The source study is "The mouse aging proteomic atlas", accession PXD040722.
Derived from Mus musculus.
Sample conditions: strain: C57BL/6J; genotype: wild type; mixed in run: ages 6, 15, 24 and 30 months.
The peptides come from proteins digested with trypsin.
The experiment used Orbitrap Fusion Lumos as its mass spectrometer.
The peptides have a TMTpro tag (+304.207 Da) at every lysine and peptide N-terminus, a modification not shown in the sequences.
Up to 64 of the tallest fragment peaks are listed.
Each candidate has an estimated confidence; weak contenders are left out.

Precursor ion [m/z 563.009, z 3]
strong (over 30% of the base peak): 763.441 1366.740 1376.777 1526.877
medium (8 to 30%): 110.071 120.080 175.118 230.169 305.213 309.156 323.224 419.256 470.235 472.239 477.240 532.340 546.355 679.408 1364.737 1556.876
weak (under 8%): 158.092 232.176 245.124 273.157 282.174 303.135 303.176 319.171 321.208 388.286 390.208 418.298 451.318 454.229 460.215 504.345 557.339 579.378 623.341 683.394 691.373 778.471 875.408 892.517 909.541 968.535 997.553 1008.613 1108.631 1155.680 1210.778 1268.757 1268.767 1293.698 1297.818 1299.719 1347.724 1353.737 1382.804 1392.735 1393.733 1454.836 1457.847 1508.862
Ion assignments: F immonium (120.080), y1-NH3 (158.092), y1 (175.118), y2-NH3 (245.124), intact tag (305.213), y3 (319.171), y4 (390.208), b1 (419.256), y5-NH3 (460.215), y5 (477.240), a2 (504.345), b2 (532.340), b3 (679.408), b4 (778.471), y6-NH3 (892.517), y6 (909.541), y7 (1008.613), y8 (1155.680), b5 (1210.778), y9 (1268.767), b6 (1297.818)
Candidate peptides:
- NLFVKSAGSR, confident, 99%
Modifications: only the fixed ones
Theoretical neutral mass: 1686.0074 Da
Taxon: Mus musculus
Observed mass: 1686.005 Da
Order taken from the database: G8-S9